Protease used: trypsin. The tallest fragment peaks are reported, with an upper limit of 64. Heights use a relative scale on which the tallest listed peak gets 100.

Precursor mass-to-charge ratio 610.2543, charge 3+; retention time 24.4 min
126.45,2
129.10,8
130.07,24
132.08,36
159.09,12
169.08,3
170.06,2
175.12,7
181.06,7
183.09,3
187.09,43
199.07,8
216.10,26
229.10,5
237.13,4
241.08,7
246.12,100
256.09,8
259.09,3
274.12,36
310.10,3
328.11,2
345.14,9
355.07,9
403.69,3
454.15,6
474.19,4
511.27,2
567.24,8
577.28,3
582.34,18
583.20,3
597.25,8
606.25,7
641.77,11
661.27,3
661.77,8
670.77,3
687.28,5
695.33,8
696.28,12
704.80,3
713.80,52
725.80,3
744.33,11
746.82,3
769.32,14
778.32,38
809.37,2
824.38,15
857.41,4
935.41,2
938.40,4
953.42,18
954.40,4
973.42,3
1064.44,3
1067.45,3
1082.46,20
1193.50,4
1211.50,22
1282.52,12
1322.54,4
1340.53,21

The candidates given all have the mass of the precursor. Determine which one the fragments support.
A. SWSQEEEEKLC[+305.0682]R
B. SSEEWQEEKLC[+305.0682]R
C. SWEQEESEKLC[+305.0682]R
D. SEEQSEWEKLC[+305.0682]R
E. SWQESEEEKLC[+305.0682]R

A; SWSQEEEEKLC[+305.0682]R. Count the b and y ions that match: 13 for A, 7 for B, 9 for C, 7 for D and 11 for E.

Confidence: probable, 90%
Peak assignments:
m/z 246.12: a2
m/z 778.32: y10++
m/z 274.12: b2
m/z 216.10: int. SQ
m/z 1211.50: y7
m/z 1340.53: y8
m/z 1082.46: y6
m/z 953.42: y5
m/z 824.38: y4
m/z 769.32: y10-H2O++
m/z 696.28: y3
m/z 159.09: Imm-W
m/z 345.14: int. SQE
m/z 597.25: y7-H2O++
m/z 661.77: y8-H2O++
m/z 567.24: b9++
m/z 606.25: y7++
m/z 241.08: int. EE-H2O
m/z 175.12: y1
m/z 1193.50: y7-H2O
m/z 1322.54: y8-H2O
m/z 670.77: y8++
m/z 725.80: y9-H2O++
m/z 583.20: y2
m/z 259.09: int. EE
m/z 1064.44: y6-H2O
m/z 935.41: y5-H2O